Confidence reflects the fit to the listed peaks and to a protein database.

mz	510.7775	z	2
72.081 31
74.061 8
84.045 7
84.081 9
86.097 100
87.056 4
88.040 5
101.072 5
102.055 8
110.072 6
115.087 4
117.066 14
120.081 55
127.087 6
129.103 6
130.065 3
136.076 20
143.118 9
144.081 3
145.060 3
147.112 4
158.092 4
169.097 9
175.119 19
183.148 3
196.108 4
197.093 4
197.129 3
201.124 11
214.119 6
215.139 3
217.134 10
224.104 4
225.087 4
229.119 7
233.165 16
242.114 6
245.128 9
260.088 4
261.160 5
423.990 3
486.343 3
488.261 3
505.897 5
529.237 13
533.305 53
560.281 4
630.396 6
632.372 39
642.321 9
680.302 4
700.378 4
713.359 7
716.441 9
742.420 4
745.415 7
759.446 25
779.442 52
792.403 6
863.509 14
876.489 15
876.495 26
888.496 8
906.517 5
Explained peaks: y1 at 175.12; y5 at 533.31; y6 at 632.37; y7 at 779.44; y8 at 876.50; b1 at 145.06; b2 at 242.11; y1-NH3 at 158.09; b2-H2O at 224.10; a1 at 117.07; a2 at 214.12; internal-VT at 201.12; internal-PF-CO at 217.13; internal-PF at 245.13; imm V at 72.08; imm T at 74.06; imm L/I at 86.10; imm F at 120.08
Hits:
- (cam)-SPFVTSGLR (tentative, 45%)
- (cam)-SPFVTSGIR (tentative, 45%)
The sequence fits with Ile and with Leu.

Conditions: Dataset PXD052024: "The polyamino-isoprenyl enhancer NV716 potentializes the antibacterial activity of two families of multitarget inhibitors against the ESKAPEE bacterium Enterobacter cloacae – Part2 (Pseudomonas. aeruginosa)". The sample comes from Pseudomonas aeruginosa BWHPSA046. The sample: strain: PAO1; material: total cell lysate; extract: streptavidin enrichment of desthiobiotin-clicked proteins. Protease used: trypsin. Measurements were performed with Q Exactive Plus as the instrument. These are deconvoluted peaks, so an ion of higher charge, the precursor included, can appear at its 1+ m/z.